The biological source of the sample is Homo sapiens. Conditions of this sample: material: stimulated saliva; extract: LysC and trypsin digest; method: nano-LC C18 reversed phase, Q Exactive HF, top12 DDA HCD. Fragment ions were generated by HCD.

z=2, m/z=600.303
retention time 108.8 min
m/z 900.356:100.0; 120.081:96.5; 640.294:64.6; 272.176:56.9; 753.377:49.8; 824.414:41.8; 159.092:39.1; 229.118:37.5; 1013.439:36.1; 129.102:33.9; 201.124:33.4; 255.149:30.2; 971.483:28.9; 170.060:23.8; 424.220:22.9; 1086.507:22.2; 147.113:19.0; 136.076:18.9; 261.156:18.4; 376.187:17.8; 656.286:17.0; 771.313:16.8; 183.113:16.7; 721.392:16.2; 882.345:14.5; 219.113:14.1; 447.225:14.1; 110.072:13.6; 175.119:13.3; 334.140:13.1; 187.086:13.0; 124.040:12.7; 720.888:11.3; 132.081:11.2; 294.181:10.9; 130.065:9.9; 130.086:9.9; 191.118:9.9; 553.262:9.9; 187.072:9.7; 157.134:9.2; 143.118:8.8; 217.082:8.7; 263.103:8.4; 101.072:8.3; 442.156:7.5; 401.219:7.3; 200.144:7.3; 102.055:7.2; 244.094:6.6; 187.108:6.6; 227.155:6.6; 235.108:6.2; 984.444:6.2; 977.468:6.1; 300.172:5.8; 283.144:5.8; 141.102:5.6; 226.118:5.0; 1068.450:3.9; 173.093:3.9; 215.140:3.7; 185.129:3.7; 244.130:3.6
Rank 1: LDFAISEYNK (confidence 0.99)
Formula: C55H82N12O18
Share of listed intensity explained: 52%
Bonds covered: 9 of 9
Source protein: Cystatin-D (CST5, P28325)
Taxon: Homo sapiens
Neutral mass: 1198.591 Da
Order taken from the database: none
Peak identities: 120.081 = immonium F | 640.294 = y5 | 753.377 = y6 | 824.414 = y7 | 229.118 = b2 | 129.102 = y1-H2O | 201.124 = a2 | 971.483 = y8 | 424.220 = y3 | 1086.507 = y9 | 147.113 = y1 | 136.076 = immonium Y | 261.156 = y2 | 376.187 = b3 | 219.113 = int. FA | 447.225 = b4 | 334.140 = int. DFA | 130.086 = y1-NH3 | 191.118 = int. FA-CO | 553.262 = y4 | 157.134 = int. AI-CO | 217.082 = int. SE | 263.103 = int. DF | 102.055 = immonium E | 235.108 = int. DF-CO | 185.129 = int. AI | 244.130 = y2-NH3